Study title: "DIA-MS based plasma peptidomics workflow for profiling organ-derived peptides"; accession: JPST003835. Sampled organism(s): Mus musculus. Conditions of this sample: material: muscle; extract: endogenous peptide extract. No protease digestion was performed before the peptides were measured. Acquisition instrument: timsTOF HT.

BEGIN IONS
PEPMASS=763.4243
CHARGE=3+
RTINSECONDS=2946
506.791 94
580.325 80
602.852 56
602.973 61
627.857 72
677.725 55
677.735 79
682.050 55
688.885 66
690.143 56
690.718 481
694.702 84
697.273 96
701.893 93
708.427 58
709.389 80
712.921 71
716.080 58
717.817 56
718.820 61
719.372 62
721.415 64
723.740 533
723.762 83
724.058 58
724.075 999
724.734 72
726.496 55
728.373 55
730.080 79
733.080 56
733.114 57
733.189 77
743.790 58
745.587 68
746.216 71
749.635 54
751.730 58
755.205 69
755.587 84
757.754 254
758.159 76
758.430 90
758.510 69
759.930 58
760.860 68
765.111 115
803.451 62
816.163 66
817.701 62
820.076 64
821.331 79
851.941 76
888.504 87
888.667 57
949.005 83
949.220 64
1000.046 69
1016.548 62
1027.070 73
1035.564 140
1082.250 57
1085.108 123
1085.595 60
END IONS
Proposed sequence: EETRGVLKVFLENVIRDAVT
Confidence: 90%
Mods: none
Matched intensity: 15%
Bonds covered: 6 of 19
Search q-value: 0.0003
Precursor neutral mass: 2287.251 Da
Order not shown by the fragments: E1-V9, E12-D17
Identified fragments: {"y9": 1016.548, "b9++": 506.791, "b10++": 580.325, "b17++": 1000.046, "b18++": 1035.564, "b19++": 1085.108, "b11-H2O++": 627.857, "b18-NH3++": 1027.070, "prec-NH3+++": 757.754}